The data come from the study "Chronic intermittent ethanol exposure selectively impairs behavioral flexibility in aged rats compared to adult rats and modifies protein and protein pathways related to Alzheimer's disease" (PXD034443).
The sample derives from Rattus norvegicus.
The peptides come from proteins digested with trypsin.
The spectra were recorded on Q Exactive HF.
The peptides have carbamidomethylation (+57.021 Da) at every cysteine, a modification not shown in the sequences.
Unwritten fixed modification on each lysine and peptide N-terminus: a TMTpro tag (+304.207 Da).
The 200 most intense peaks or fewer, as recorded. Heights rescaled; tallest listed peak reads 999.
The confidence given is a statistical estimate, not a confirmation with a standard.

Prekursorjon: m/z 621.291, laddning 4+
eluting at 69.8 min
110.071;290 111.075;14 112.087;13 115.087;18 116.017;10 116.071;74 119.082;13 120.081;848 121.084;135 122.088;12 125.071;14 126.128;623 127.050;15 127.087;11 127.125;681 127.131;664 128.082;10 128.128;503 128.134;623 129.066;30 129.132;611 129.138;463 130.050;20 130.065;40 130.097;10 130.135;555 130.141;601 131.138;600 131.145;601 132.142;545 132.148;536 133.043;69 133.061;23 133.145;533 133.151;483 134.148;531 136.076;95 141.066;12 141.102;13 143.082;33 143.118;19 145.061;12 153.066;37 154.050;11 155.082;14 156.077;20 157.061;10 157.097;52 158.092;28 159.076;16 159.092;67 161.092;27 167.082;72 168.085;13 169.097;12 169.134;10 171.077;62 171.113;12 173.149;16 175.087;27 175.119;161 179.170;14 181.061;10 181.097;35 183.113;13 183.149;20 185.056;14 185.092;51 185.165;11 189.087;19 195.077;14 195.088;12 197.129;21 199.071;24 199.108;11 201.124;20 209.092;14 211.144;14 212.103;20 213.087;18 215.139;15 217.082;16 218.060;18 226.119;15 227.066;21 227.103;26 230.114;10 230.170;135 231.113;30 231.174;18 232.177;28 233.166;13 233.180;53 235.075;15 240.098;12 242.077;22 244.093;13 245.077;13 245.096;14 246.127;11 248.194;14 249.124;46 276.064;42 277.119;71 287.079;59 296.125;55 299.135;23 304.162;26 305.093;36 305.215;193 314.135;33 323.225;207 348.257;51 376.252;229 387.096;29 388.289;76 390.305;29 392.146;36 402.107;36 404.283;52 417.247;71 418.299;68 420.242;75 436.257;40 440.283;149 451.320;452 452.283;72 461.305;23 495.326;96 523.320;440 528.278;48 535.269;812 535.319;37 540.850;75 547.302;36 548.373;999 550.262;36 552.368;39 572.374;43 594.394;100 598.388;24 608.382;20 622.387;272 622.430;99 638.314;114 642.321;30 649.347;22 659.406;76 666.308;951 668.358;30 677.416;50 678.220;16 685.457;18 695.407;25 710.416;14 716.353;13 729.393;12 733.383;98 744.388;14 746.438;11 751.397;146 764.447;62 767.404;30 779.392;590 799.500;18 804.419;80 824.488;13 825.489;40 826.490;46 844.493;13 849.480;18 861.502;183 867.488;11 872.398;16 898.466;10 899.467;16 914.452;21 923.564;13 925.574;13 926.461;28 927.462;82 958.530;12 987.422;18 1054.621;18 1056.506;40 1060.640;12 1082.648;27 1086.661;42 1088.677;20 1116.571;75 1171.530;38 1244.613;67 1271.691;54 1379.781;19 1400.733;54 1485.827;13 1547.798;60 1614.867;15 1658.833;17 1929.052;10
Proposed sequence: DDMIFEDCGSM[+15.9949]PSEPK [0.99]
Share of listed intensity explained: 73% | From protein: Sodium/potassium-transporting ATPase subunit beta-1 (Atp1b1, P07340) | Taxon: Rattus norvegicus | Neutral mass: 2481.135 Da | Order not fixed by the main ion series: E6-M11
Fragment annotation: imm. F 120.08; imm. F M+1 121.08; imm. F M+2 122.09; tag reporter 126.13; internal GS-H2O 127.05; tag reporter 127.13; tag reporter 127.13; tag reporter 128.13; tag reporter 128.13; tag reporter 129.13; tag reporter 129.14; tag reporter 130.14; tag reporter 130.14; tag reporter 131.14; tag reporter 131.15; tag reporter 132.14; tag reporter 132.15; imm. C(cam) 133.04; tag reporter 133.15; tag reporter 133.15; tag reporter 134.15; internal GS 145.06; internal PS-CO 157.10; internal PS-H2O 167.08; internal PS-H2O M+1 168.09; internal PS 185.09; internal SE-CO 189.09; internal SE-H2O 199.07; internal EP-CO 199.11; internal EP-H2O 209.09; internal SE 217.08; internal CG 218.06; internal ED-H2O 227.07; internal EP 227.10; internal SM[+15.9949] 235.08; internal ED 245.08; internal M[+15.9949]P 245.10; internal FE-CO 249.12; internal DC 276.06; internal FE 277.12; internal CGS-H2O 287.08; internal PSE-H2O 296.13; internal CGS 305.09; tag ion 305.22; internal PSE 314.14; internal FED 392.15; b1 420.24; y1 451.32; b2 535.27; y2 548.37; a3 638.31; y3-H2O 659.41; b3 666.31; y3 677.42; y4-H2O 746.44; a4 751.40; y4 764.45; b4 779.39; y5 861.50; a5 898.47; b5 926.46